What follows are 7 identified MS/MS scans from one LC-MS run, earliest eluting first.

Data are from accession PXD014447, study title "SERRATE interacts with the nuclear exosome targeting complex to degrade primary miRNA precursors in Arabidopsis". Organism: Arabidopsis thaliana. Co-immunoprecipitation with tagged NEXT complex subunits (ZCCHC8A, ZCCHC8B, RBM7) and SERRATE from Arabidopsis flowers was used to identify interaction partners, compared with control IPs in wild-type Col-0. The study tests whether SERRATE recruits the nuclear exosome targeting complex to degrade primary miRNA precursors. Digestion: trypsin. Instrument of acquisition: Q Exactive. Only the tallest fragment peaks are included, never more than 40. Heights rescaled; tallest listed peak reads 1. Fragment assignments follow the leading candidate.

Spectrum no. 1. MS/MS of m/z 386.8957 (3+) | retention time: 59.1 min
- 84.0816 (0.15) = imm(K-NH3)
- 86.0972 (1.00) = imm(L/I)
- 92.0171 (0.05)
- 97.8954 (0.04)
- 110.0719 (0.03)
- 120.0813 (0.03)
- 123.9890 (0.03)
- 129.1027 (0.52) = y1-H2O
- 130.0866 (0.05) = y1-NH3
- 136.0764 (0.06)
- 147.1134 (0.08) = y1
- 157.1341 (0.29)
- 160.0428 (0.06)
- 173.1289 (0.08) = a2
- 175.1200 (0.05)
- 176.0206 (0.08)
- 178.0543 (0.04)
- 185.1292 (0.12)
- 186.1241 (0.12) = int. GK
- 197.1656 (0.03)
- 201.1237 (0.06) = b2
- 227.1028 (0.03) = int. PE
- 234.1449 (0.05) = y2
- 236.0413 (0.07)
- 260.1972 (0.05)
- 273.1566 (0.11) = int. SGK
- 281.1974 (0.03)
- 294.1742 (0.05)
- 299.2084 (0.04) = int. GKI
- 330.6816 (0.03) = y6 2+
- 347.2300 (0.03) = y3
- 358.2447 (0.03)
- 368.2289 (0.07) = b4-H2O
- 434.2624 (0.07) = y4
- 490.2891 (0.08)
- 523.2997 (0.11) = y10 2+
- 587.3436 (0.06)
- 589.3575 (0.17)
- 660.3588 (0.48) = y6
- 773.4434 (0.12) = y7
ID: LSGKIPESLSK
Estimated probability: 99%
Intensity explained: 68%
Residues whose order the peaks leave open: G3-K4, P6-E7

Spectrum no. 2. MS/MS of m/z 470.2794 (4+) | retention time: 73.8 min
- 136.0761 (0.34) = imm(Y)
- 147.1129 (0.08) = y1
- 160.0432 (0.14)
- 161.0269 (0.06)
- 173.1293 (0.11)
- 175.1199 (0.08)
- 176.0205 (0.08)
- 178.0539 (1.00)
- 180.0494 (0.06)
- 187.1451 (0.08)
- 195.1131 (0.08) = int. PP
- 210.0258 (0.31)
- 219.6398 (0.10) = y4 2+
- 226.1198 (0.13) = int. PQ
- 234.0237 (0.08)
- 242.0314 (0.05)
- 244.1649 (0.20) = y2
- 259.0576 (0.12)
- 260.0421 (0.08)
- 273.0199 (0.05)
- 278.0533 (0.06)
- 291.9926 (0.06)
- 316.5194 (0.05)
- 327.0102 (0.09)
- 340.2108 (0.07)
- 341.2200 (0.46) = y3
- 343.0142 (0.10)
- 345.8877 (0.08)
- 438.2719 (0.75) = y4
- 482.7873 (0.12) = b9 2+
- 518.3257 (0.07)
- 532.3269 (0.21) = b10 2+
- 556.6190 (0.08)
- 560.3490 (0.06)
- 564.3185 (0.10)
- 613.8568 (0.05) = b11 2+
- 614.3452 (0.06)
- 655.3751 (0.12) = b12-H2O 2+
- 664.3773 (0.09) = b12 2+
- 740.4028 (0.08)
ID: TKGRPKAPQVYTIPPPK
Estimated probability: 99%
Intensity explained: 46%
Residues whose order the peaks leave open: T1-Q9

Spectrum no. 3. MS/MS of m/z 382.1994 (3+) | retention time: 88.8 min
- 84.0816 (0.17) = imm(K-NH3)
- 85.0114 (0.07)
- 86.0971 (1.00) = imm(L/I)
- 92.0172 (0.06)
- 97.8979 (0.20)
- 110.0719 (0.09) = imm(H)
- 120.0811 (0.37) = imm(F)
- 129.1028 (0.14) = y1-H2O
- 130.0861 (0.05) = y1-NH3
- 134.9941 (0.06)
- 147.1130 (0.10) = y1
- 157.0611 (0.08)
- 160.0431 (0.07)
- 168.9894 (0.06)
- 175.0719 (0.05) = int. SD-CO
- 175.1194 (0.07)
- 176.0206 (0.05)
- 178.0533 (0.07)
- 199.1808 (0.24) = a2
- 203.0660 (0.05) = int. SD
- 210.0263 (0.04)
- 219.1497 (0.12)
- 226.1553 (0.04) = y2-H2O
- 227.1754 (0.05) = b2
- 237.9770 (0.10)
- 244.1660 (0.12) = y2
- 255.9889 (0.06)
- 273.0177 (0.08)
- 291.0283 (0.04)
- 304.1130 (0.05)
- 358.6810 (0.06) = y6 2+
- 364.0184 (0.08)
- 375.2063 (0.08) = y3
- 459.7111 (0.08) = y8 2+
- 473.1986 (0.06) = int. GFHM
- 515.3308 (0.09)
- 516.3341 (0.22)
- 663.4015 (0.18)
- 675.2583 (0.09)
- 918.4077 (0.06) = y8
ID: LLSDGFHMPK
Estimated probability: 99%
Intensity explained: 59%
Residues whose order the peaks leave open: S3-D4, G5-H7

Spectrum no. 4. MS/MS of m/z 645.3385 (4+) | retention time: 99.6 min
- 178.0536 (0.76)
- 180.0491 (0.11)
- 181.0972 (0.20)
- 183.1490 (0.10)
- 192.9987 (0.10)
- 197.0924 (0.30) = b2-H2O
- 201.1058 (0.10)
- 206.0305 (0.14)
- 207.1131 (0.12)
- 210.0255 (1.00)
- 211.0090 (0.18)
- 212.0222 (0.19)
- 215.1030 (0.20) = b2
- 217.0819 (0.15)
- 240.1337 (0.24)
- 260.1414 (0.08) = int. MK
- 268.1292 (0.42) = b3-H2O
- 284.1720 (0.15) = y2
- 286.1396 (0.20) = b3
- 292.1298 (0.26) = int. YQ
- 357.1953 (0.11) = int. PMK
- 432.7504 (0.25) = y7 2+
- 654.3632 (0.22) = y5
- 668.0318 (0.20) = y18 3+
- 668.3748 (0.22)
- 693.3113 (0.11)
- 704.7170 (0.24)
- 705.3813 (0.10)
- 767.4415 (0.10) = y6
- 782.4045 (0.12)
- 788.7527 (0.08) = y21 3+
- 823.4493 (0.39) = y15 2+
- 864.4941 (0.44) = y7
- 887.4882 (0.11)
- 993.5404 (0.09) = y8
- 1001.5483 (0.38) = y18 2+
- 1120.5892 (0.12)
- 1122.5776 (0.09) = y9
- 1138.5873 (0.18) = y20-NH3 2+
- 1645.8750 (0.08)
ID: [+42.0106]-ATAYQPMKPGKAGLEEPLEQIHK
Estimated probability: 99%
Intensity explained: 48%
Residues whose order the peaks leave open: A1-T2, Y4-Q5, P6-K8, P9-L14, E19-I21, H22-K23

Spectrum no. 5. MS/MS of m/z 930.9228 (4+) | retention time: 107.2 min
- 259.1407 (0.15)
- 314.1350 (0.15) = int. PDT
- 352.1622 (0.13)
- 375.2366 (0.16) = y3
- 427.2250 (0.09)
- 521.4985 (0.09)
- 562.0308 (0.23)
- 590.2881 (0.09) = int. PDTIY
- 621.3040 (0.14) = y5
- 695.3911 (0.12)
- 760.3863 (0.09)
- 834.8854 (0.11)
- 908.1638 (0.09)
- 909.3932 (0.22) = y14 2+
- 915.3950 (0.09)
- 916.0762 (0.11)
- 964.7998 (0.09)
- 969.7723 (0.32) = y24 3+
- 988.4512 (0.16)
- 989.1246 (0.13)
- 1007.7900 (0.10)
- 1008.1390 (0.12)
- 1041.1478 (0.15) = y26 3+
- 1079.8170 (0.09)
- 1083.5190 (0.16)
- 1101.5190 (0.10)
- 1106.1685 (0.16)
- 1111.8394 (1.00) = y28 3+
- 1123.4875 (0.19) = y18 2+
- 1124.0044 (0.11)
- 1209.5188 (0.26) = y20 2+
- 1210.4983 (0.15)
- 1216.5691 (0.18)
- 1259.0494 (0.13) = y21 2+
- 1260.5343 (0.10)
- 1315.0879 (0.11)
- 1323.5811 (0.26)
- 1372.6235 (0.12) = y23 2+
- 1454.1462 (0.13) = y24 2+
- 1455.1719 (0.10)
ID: ATSQPDTIYVQVGDANKDHSC[+57.0215]WERPEDMDTVR
Estimated probability: 90%
Intensity explained: 47%
Residues whose order the peaks leave open: A1-Q4, P5-D6, T7-I8, V10-Q11, G13-D14, A15-D18, H19-D27, M28-D29, T30-R32

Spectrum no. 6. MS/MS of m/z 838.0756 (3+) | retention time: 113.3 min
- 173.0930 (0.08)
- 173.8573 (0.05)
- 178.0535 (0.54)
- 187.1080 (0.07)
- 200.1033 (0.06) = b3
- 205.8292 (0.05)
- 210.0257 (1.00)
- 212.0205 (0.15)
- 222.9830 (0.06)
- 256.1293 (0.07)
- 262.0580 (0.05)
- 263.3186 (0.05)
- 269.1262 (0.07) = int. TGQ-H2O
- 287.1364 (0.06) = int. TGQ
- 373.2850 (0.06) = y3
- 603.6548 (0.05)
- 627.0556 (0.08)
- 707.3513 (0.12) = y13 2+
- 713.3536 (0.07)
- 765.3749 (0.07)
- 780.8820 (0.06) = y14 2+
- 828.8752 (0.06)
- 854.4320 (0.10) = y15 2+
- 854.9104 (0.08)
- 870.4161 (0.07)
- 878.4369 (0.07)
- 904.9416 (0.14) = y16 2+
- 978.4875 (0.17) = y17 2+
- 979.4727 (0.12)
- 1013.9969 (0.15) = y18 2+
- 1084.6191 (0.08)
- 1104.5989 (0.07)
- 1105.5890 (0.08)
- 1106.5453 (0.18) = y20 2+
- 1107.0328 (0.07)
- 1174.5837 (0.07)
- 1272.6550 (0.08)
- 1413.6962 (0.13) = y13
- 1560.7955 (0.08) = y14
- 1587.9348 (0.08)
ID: AGATGQAFTFFGDQDSKHASDLIK
Estimated probability: 90%
Intensity explained: 29%
Residues whose order the peaks leave open: A1-A3, G5-Q6, G12-D21, L22-K24

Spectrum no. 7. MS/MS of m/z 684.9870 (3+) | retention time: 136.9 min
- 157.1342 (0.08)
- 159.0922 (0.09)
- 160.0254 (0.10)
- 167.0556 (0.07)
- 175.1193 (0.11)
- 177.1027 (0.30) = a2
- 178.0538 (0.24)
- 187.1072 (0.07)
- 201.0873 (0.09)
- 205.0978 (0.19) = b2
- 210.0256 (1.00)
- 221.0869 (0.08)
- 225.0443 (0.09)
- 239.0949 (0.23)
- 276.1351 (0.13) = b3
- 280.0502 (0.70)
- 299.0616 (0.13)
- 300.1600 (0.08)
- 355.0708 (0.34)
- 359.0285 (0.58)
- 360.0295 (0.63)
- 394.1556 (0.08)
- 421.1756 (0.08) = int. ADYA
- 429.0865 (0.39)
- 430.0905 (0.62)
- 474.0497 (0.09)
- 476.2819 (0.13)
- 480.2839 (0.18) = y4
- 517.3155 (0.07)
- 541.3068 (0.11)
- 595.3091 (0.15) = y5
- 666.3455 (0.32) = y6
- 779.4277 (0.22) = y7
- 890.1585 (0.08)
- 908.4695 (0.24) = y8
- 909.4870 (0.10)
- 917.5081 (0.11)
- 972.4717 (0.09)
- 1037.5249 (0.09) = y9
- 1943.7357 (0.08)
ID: GFAFAEYETEEIADYAVK
Estimated probability: 90%
Intensity explained: 22%
Residues whose order the peaks leave open: G1-F2, F4-T9, Y15-K18